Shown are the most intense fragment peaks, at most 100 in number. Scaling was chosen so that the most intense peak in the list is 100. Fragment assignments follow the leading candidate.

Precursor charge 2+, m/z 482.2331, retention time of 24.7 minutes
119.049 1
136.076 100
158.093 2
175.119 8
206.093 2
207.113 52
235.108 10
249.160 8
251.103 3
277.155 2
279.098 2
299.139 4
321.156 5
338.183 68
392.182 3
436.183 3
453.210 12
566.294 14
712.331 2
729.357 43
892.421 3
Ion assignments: y1 +R at 175.119; y2 +Y at 338.183; y3 +D at 453.210; y4 +I at 566.294; y5 +Y at 729.357; y6 +Y at 892.421; b2 +AY at 235.108; y1-NH3 at 158.093; y2-NH3 at 321.156; y3-NH3 at 436.183; y5-NH3 at 712.331; a2 at 207.113; int YI-CO at 249.160; int DY-CO at 251.103; int YI at 277.155; int DY at 279.098; int YID at 392.182; imm(Y) at 136.076
Call: AYYIDYR
Assignment confidence: very strong
Calculated monoisotopic mass: 962.4498 Da | Cleavages seen: 6 of 6 | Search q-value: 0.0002 | Measured neutral mass: 962.452 Da

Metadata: Digest: trypsin. Precursors were fragmented using HCD.